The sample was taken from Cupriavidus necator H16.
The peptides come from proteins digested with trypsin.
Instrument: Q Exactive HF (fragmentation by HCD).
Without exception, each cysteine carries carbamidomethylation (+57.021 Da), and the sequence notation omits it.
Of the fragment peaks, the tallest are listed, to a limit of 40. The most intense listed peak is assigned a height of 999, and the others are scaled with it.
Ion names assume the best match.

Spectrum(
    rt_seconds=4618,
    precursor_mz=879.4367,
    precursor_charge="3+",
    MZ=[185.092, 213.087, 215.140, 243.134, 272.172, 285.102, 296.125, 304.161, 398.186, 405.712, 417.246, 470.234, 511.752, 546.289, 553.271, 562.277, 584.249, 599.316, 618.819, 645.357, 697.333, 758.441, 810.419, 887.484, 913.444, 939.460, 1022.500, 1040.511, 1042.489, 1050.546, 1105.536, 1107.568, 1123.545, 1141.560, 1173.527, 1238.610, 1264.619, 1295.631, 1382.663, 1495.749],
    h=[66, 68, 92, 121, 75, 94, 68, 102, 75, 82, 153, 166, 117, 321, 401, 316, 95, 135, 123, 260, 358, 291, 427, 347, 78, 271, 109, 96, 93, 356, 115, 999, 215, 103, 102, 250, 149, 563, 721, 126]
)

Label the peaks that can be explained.
- 304.161: y(2) +ER
- 417.246: y(3) +L
- 546.289: y(4) +E
- 645.357: y(5) +V
- 758.441: y(6) +L
- 887.484: y(7) +E
- 1050.546: y(8) +Y
- 1107.568: y(9) +G
- 1238.610: y(10) +M
- 1295.631: y(11) +G
- 1382.663: y(12) +S
- 1495.749: y(13) +L
- 285.102: b(2) +M(+15.99)H
- 398.186: b(3) +L
- 584.249: b(5) +AD
- 697.333: b(6) +L
- 810.419: b(7) +I
- 405.712: b(7)^2
- 939.460: b(8) +E
- 470.234: b(8)^2
- 1040.511: b(9) +T
- 1141.560: b(10) +T
- 1022.500: b(9)-H2O
- 511.752: b(9)-H2O^2
- 1123.545: b(10)-H2O
- 562.277: b(10)-H2O^2
- 618.819: b(11)-H2O^2
- 215.140: internal-TL
- 243.134: internal-IE

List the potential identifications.
M(+15.99)HLADLIETTLSGMGYELVELER
Match probability: 99%
Lower-ranked matches: none found

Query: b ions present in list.
b2, b3, b5, b6, b7, b8, b9 and b10.